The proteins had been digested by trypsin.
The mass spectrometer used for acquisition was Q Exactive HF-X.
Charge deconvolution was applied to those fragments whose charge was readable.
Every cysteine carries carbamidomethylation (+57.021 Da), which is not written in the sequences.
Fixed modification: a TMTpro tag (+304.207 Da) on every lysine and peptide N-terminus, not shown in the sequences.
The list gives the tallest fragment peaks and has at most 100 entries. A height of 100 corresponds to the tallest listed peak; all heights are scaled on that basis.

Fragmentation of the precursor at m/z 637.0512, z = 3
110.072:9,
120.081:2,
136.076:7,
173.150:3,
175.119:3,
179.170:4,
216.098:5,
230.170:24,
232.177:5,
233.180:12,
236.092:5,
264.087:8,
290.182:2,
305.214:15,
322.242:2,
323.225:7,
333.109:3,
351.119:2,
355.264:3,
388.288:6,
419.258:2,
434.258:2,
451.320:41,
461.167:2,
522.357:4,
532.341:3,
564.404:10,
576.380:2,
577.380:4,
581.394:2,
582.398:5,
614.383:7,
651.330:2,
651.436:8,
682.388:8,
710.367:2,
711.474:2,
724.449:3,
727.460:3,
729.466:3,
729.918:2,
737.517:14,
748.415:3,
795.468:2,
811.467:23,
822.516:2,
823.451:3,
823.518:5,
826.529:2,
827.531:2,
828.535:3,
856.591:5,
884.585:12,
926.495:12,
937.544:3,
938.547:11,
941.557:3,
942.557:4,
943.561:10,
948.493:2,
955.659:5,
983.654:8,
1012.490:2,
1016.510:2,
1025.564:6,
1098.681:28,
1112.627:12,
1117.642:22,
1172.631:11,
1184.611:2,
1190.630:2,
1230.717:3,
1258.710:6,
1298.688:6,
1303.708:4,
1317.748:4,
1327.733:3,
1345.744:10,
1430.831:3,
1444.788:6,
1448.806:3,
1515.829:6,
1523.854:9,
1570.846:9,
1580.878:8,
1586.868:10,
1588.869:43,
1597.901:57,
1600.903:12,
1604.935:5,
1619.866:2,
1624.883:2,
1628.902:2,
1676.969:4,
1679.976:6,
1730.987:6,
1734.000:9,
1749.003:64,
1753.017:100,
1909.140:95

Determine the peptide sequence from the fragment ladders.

Given a precursor m/z of 637.0512 and a charge of 3+, the neutral mass equals 1908.132 Da.

y fragments, read from the C-terminus, starting with one water and one proton (19.018):
y1 451.320: +432.302 = K(+304.21)
y2 564.404: +113.084 = L/I
y3 651.436: +87.032 = S
y4 811.467: +160.031 = C(+57.02)
y5 926.495: +115.028 = D
y6 1025.564: +99.069 = V
y7 1172.631: +147.067 = F
What remains between the final y ion and the whole peptide (MH+)? 736.51 = K(+304.21) with the terminal +304.21

Series: b; read from: N-terminus; start: a proton (1.007):
b1 737.517: +736.510 = K(+304.21) with the terminal +304.21
b2 884.585: +147.068 = F
b3 983.654: +99.069 = V
b4 1098.681: +115.027 = D
b5 1258.710: +160.029 = C(+57.02)
b6 1345.744: +87.034 = S
How far from the last b ion to MH+ minus water? 545.38 = perhaps K(+304.21) + L/I (order unknown)

KFVDCSLK, calculated mass 1908.132 Da, is the peptide that was matched. Telling L from I takes more than these masses.

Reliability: high, 99%
Fragment assignments:
y1: 451.32
y2: 564.40
y3: 651.44
y4: 811.47
y5: 926.50
y6: 1025.56
y7: 1172.63
b1: 737.52
b2: 884.59
b3: 983.65
b4: 1098.68
b5: 1258.71
b6: 1345.74
b7^2+: 729.92
b6-18: 1327.73
a2: 856.59
a3: 955.66
a5: 1230.72
a6: 1317.75
p: 1909.14
Imm-F: 120.08
whole tag: 305.21